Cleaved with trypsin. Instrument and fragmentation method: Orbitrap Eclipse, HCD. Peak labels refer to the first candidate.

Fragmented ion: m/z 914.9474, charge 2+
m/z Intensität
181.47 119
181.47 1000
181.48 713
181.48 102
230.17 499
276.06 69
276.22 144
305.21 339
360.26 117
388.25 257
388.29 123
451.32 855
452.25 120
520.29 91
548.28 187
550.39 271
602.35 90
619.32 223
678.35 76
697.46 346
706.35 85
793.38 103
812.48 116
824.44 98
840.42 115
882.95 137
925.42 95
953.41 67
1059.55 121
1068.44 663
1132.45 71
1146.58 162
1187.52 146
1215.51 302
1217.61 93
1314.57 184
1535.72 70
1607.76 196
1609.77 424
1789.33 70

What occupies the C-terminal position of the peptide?
Lysine (K)

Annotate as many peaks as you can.
451.32 (y1 +K[TMTpro]), 550.39 (y2 +V), 697.46 (y3 +F), 812.48 (y4 +D), 1059.55 (y6 +SC[Carbamidomethyl]), 1146.58 (y7 +S), 1217.61 (y8 +A), 452.25 (b1 +[TMTpro]-M[Oxidation]), 1132.45 (b7), 548.28 (b2-CH4SO), 619.32 (b3-CH4SO), 706.35 (b4-CH4SO), 793.38 (b5-CH4SO), 953.41 (b6-CH4SO), 1068.44 (b7-CH4SO), 1215.51 (b8-CH4SO), 1314.57 (b9-CH4SO), 882.95 (p-CH4SO(2+)), 305.21 (tag ion)

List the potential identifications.
[TMTpro]-M[Oxidation]C[Carbamidomethyl]ASSC[Carbamidomethyl]DFVK[TMTpro]
P(correct): 0.99

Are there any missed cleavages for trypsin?
None.